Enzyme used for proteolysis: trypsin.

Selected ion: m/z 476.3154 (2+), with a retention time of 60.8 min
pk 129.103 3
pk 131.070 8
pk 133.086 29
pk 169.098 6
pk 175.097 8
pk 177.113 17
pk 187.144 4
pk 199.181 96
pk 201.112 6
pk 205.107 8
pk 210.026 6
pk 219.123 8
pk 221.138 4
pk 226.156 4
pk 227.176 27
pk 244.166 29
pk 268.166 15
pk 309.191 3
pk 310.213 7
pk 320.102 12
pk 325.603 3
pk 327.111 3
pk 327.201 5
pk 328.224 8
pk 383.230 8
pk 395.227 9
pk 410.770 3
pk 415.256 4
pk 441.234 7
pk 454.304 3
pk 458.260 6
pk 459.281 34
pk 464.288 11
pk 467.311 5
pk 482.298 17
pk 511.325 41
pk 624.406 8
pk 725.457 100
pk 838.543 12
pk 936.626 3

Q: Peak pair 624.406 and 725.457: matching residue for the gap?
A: The gap equals 101.051 and corresponds to threonine (T), which has a residue mass of 101.048.

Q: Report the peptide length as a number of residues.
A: Number of residues: 9.

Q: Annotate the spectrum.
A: 725.457 is y7, 199.181 is a2, 511.325 is y5, 244.166 is y2, 227.176 is b2, 268.166 is int(PAV), 838.543 is y8, 624.406 is y6, 383.230 is int(TLPA), 328.224 is b3, 310.213 is b3-H2O, 169.098 is int(PA), 467.311 is precursor-H2O(2+), 226.156 is y2-H2O, 410.770 is y8-H2O(2+), 129.103 is y1-H2O

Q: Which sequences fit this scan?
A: IITLPAVPK, 0.99

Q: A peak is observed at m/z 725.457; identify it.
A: Ion: y7. m/z: 725.457. Corresponds to the last 7 residues (TLPAVPK), charge 1+.